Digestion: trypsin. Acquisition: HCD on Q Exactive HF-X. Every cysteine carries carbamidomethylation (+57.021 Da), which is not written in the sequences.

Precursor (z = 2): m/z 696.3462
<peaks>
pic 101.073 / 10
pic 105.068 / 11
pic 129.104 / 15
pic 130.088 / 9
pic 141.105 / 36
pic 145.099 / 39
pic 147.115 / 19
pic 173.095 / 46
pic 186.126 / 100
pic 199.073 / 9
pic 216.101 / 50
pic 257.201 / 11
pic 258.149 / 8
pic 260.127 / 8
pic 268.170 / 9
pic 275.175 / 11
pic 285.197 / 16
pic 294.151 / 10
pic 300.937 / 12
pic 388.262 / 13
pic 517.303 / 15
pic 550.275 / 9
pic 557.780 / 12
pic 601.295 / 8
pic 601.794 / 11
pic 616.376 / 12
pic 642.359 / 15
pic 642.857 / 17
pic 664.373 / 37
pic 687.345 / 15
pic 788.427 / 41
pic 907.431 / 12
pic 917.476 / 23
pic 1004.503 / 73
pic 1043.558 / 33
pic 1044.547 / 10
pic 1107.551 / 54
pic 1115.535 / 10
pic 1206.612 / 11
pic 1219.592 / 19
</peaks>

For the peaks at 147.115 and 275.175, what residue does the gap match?
Difference 128.060, in line with glutamine (Q) (residue mass 128.059).

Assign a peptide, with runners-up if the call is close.
TASQSEGDVELQK - secure

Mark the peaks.
  147.115 y1
  275.175 y2
  388.262 y3
  517.303 y4
  616.376 y5
  788.427 y7
  917.476 y8
  1004.503 y9
  1219.592 y11
  173.095 b2
  260.127 b3
  129.104 y1-18
  130.088 y1-17
  258.149 y2-17
  1115.535 y10-17
  557.780 y10-18^2
  601.295 y11-18^2
  601.794 y11-17^2
  145.099 a2
  687.345 parent-18^2
  216.101 SQ internal
  101.073 imm. Q

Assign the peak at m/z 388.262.
m/z 388.262 corresponds to y3, i.e. the last 3 residues (LQK), charge 1+.

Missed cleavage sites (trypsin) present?
No, none.

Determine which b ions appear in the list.
b2 and b3.